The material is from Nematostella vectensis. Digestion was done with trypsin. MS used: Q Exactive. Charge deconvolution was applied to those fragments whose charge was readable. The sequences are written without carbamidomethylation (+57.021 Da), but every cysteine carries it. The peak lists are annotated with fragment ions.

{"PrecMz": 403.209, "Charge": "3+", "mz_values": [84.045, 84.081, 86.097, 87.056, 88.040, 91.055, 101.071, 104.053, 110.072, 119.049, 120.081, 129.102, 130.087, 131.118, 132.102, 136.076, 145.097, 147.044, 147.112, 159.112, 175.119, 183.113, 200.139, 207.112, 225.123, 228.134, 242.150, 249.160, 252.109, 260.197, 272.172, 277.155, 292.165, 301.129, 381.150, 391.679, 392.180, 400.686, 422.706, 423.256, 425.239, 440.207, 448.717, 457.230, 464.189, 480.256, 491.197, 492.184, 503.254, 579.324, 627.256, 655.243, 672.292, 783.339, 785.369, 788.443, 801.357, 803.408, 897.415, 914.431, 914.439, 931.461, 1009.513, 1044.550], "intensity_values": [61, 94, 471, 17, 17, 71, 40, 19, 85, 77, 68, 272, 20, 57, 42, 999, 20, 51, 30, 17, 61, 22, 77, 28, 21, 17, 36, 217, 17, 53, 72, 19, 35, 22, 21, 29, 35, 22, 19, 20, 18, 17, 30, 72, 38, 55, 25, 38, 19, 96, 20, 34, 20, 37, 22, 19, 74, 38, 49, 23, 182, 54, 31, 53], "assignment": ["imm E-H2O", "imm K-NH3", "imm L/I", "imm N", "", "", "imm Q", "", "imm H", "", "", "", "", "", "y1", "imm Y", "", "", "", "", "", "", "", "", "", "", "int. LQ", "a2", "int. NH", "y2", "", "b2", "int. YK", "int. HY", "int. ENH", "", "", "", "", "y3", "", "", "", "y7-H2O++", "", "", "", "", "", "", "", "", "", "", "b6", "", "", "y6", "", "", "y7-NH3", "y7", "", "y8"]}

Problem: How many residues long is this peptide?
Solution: 9 residues in total.

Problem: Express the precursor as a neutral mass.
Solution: 1206.605 Da [(m/z − 1.00728) × 3].

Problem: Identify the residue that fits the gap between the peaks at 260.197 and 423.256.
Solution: That is a gap of 163.059, so it matches tyrosine (Y) (residue mass 163.063).

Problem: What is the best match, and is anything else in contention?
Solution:
- YLQENHYKL (secure)

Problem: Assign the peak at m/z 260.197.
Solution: Ion y2 is the peak at m/z 260.197: the last 2 residues (KL), charge 1+.

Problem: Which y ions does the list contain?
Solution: y1, y2, y3, y6, y7 and y8.

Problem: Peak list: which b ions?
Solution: b2 and b6.

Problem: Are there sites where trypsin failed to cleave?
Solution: It contains 1, located after K8.